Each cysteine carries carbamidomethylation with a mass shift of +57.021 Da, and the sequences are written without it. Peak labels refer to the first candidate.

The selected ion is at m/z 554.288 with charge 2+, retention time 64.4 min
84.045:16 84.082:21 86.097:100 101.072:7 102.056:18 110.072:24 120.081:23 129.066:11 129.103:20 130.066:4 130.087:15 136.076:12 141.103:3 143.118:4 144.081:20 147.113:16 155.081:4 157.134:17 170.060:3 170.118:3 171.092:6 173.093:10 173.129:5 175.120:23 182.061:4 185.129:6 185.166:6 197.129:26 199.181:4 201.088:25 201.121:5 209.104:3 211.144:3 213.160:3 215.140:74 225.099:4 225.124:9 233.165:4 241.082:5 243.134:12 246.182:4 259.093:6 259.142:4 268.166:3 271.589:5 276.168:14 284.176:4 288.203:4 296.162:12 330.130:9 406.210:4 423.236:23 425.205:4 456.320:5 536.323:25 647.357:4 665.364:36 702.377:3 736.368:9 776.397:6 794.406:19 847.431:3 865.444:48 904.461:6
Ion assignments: y1 +R 175.120 | y2 +T 276.168 | y3 +F 423.236 | y4 +L 536.323 | y5 +E 665.364 | y6 +E 794.406 | y7 +A 865.444 | b2 +EI 243.134 | y2-NH3 259.142 | y3-NH3 406.210 | y5-H2O 647.357 | y6-H2O 776.397 | y7-H2O 847.431 | b2-H2O 225.124 | b3-H2O 296.162 | b4-H2O 425.205 | a1 102.056 | a2 215.140 | int IA-CO 157.134 | int AE-CO 173.093 | int IA 185.129 | int AE 201.088 | int EE-H2O 241.082 | int EE 259.093 | int AEE 330.130 | Imm-E-H2O 84.045 | Imm-L/I 86.097 | Imm-F 120.081
Interpretation: EIAEELFTR, probability 99%
Modified residues: none | Formula: C49H78N12O17 | Intensity explained: 66% | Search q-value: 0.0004 | Protein match: AMP deaminase 2 (AMPD2, Q01433) | Position in protein: 71-79 | Species: Homo sapiens | Residues the ladder does not order: E1-I2

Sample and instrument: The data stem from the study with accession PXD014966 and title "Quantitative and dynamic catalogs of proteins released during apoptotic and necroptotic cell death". Sample organism: Homo sapiens. Sample conditions: time: 3 h; method: label-free. Proteolysis: trypsin. Fragmentation was done with HCD.